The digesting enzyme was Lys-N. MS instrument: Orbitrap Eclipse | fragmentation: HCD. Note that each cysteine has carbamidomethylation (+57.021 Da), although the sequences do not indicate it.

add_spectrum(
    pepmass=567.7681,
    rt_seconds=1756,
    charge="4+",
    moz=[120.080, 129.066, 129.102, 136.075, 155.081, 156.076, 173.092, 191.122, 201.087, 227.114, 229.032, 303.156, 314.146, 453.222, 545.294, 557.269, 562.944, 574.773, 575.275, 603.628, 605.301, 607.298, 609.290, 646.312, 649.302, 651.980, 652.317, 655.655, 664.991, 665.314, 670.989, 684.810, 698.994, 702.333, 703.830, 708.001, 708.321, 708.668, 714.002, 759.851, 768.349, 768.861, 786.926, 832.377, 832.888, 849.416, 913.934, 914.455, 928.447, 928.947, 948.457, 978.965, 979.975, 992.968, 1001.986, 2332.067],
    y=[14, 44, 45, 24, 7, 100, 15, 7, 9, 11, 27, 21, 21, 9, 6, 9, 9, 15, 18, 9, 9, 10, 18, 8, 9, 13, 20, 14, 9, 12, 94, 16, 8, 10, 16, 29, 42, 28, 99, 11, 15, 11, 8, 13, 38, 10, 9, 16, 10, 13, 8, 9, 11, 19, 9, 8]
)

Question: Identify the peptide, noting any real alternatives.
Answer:
1) GAEGQRPGFGYGGRASDYKSAH (prob. 99%)

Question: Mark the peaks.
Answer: 156.076 (y1), 227.114 (y2), 314.146 (y3), 605.301 (y5), 303.156 (y5^2), 574.773 (y11^2), 684.810 (y13^2), 557.269 (y16^3), 609.290 (y17^3), 651.980 (y18^3), 670.989 (y19^3), 714.002 (y20^3), 129.066 (b2), 832.377 (b17^2), 652.317 (b19^3), 155.081 (internal PG), 173.092 (internal AE-CO), 201.087 (internal AE), 120.080 (Imm-F), 136.075 (Imm-Y), 575.275 (y11^2+i)

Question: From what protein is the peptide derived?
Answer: Myelin basic protein (MBP, P02686), residues 251 to 272.